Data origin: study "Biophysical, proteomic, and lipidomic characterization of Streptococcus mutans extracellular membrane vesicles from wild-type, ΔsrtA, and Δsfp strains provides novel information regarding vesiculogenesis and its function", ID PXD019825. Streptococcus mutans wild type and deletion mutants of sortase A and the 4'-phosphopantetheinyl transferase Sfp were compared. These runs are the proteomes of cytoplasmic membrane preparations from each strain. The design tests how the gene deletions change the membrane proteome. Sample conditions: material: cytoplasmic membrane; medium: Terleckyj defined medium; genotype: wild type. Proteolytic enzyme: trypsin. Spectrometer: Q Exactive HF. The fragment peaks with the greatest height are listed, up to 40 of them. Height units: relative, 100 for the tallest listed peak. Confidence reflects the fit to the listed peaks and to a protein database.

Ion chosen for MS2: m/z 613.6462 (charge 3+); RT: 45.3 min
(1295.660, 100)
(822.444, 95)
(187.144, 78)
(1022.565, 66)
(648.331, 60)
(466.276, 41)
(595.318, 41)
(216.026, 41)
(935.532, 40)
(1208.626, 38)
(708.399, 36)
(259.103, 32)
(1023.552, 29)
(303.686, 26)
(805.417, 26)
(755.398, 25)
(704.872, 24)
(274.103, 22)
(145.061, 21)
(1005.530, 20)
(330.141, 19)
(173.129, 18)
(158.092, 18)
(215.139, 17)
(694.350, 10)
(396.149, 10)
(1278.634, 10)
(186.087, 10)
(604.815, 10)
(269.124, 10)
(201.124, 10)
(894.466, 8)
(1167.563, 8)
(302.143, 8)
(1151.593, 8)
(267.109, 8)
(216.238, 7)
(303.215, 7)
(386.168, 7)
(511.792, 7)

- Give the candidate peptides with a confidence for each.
    GSNATISGESLNLEYRK: confident, 99%

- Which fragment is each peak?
  303.215 → y(2) +RK
466.276 → y(3) +Y
595.318 → y(4) +E
708.399 → y(5) +L
822.444 → y(6) +N
935.532 → y(7) +L
1022.565 → y(8) +S
1151.593 → y(9) +E
1208.626 → y(10) +G
604.815 → y(10)^2
1295.660 → y(11) +S
648.331 → y(11)^2
704.872 → y(12)^2 +I
755.398 → y(13)^2 +T
145.061 → b(2) +GS
259.103 → b(3) +N
330.141 → b(4) +A
805.417 → y(6)-NH3
1005.530 → y(8)-NH3
1278.634 → y(11)-NH3
302.143 → a(4)
158.092 → int. NA-CO
173.129 → int. IS-CO
186.087 → int. NA
187.144 → int. TI-CO
201.124 → int. IS
215.139 → int. TI
274.103 → int. SGE

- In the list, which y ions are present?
  y2, y3, y4, y5, y6, y7, y8, y9, y10, y11, y12 and y13.